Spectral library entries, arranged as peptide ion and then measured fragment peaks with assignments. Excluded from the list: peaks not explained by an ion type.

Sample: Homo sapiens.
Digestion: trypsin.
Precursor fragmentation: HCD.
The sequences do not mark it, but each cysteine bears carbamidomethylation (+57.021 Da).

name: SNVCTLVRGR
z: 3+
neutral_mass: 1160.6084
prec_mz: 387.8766
masses: [112.087, 133.043, 157.108, 158.092, 174.087, 175.119, 185.056, 186.124, 187.144, 194.624, 202.082, 214.118, 215.139, 232.111, 232.141, 234.091, 244.159, 260.106, 262.085, 284.124, 300.701, 301.151, 351.225, 371.215, 422.233, 422.727, 431.240, 470.283, 480.774, 487.310, 529.282, 537.796, 583.368, 600.392, 684.415, 701.444, 844.449]
heights: [12.94, 16.32, 1.79, 6.39, 6.21, 30.40, 18.14, 10.00, 14.71, 1.76, 45.14, 7.99, 4.87, 2.91, 13.10, 5.68, 4.63, 4.54, 6.15, 6.61, 14.00, 8.49, 62.84, 7.74, 3.03, 10.39, 100.00, 21.98, 76.56, 1.89, 44.24, 15.01, 13.18, 1.74, 17.81, 5.80, 5.60]
ion: ["imm(R-NH3)", "imm(C(cam))", "y1-H2O+", "y1-NH3+", "a2+", "y1+", "b2-NH3+", "internal NV-CO", "internal TL-CO", "y3++", "b2+", "internal NV", "internal TL", "internal VC-CO", "y2+", "internal CT-CO", "y4++", "internal VC", "internal CT", "b3-NH3+", "y5++", "b3+", "y6++", "y3-NH3+", "y7-H2O++", "y7-NH3++", "y7++", "y4-NH3+", "y8++", "y4+", "y9-NH3++", "y9++", "y5-NH3+", "y5+", "y6-NH3+", "y6+", "y7-NH3+"]
Reliability: 0.99

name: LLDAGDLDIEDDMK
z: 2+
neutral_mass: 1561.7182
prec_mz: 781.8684
masses: [129.104, 130.088, 147.114, 199.182, 227.177, 244.094, 278.155, 300.156, 342.205, 357.180, 359.125, 385.246, 393.184, 401.170, 413.241, 490.202, 508.211, 557.294, 585.296, 637.255, 750.339, 813.402, 865.365, 978.452, 1093.484, 1150.500, 1221.541, 1318.566, 1336.567, 1449.656]
heights: [6.63, 1.92, 8.43, 100.00, 44.50, 12.15, 12.75, 9.12, 50.47, 7.93, 8.57, 5.11, 9.51, 4.38, 6.68, 1.60, 14.75, 1.69, 7.56, 22.44, 25.25, 6.07, 30.43, 28.74, 18.38, 63.57, 34.36, 2.07, 83.91, 6.11]
ion: ["y1-H2O+", "y1-NH3+", "y1+", "a2+", "b2+", "internal DAG", "y2+", "internal LDA", "b3+", "internal LDAG", "internal DAGD", "a4+", "y3+", "internal GDLD", "b4+", "y4-H2O+", "y4+", "a6+", "b6+", "y5+", "y6+", "b8+", "y7+", "y8+", "y9+", "y10+", "y11+", "y12-H2O+", "y12+", "y13+"]
Reliability: 0.99

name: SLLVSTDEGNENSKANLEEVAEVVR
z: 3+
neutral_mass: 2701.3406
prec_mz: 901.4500
masses: [102.055, 158.093, 173.129, 175.119, 201.124, 314.207, 373.254, 413.275, 502.302, 573.334, 672.402, 801.441, 929.455, 930.488, 1043.561, 1051.505, 1093.527, 1145.560, 1157.615, 1228.659]
heights: [16.48, 6.09, 81.17, 53.22, 100.00, 47.98, 12.12, 5.25, 10.81, 21.10, 11.43, 19.89, 7.12, 27.32, 6.46, 6.69, 5.11, 21.65, 24.38, 29.47]
ion: ["imm(E)", "y1-NH3+", "a2+", "y1+", "b2+", "b3+", "y3+", "b4+", "y4+", "y5+", "y6+", "y7+", "y17++", "y8+", "y9+", "y19++", "y20-NH3++", "y21++", "y10+", "y11+"]
Reliability: 0.90